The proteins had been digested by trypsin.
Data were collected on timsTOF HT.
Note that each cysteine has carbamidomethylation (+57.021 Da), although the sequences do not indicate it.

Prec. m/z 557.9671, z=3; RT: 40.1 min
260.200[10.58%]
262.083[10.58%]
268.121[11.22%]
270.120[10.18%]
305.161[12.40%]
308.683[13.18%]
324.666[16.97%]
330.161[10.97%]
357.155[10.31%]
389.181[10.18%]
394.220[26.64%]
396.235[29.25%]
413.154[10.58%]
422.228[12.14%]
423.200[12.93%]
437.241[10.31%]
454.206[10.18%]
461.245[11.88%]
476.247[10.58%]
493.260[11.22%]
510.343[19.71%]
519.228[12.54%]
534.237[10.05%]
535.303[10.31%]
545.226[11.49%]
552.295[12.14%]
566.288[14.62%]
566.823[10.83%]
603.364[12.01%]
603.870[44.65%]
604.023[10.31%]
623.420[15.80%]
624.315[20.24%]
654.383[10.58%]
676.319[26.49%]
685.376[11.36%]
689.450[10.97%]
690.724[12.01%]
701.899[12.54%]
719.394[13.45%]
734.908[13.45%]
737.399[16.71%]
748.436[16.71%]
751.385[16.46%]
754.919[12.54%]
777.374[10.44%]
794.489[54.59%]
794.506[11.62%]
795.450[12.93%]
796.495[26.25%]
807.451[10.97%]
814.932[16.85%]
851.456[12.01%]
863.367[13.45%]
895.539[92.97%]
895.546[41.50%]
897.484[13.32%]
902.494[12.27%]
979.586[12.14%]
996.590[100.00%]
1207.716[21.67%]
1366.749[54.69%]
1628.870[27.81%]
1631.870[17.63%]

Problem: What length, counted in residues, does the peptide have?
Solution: Residues: 15.

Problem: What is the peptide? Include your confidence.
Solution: FGTCPITTGNLHILK (99%)

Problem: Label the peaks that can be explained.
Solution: 260.20 y2, 510.34 y4, 545.23 b5-H2O, 552.30 precursor-NH3+++, 603.87 y11++, 623.42 y5, 676.32 b6, 777.37 b7, 794.49 y7, 895.54 y8, 996.59 y9, 1366.75 y12

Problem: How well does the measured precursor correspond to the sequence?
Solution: Taking 557.9677 as the calculated m/z, the error equals -1.2 ppm.

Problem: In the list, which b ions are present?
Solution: b6 and b7.

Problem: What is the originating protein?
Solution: N-acetylmuramoyl-L-alanine amidase (D1631_06580, A0A3M7TF58), residues 136 to 150 (not unique: other genes encoding it, 1).

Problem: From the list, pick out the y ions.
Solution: y2, y4, y5, y7, y8, y9, y11 and y12.